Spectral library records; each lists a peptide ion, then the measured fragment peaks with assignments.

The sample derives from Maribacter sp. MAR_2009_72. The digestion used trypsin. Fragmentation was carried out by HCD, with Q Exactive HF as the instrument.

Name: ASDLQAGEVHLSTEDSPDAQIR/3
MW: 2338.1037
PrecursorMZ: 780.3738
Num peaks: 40
175.12 16 y1
201.12 26 internal LS
229.12 12 internal DL
242.15 15 internal LQ
256.09 52 b3-18
274.10 100 b3
304.08 12
304.12 12
350.19 11 y6(2+)
359.19 33 a4
387.19 23 b4
416.26 12 y3
423.20 13 internal GEVH
487.30 37 y4
494.23 20
536.28 11
607.31 24
621.78 13
699.38 40 y6
734.85 32 y13(2+)
735.36 13
784.38 17 y14(2+)
786.41 54 y7
868.43 13 y16-18(2+)
877.41 42 y16(2+)
901.43 25 y8
912.94 77 y17(2+)
967.96 20 y18-18(2+)
968.45 81 y18-17(2+)
976.96 23 y18(2+)
1030.48 22 y9
1034.02 12
1039.46 11
1131.52 33 y10
1132.54 16
1218.56 85 y11
1220.58 12
1242.55 12
1331.65 48 y12
1468.68 25 y13
Confidence: 99%